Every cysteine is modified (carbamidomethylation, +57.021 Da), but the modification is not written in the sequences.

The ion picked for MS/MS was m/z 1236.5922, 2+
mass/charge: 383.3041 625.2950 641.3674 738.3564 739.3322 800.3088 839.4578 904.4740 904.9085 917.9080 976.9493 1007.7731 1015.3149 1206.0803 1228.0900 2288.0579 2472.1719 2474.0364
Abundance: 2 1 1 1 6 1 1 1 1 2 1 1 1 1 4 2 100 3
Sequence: IALINDPTTSCLYDGVGGTFSDR
Confidence in the match: 0.60
Alternative assignments: another sequence or form, 0.40
Neutral mass: 2471.170 Da
Matched peaks:
m/z 625.2950: y5
m/z 739.3322: y7
m/z 1228.0900: precursor-NH3^2
m/z 2288.0579: y21
m/z 2472.1719: precursor

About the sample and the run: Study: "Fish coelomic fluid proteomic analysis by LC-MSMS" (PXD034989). Whole fluids stacked on NuPAGE gel and in-gel trypsin digested; HPLC fractions digested in solution. nanoLC on Aurora C18 column with 120 min (fluids) or 40 min (fractions) gradient, timsTOF Pro PASEF DDA. Enzyme used for proteolysis: trypsin. The instrument used was timsTOF Pro.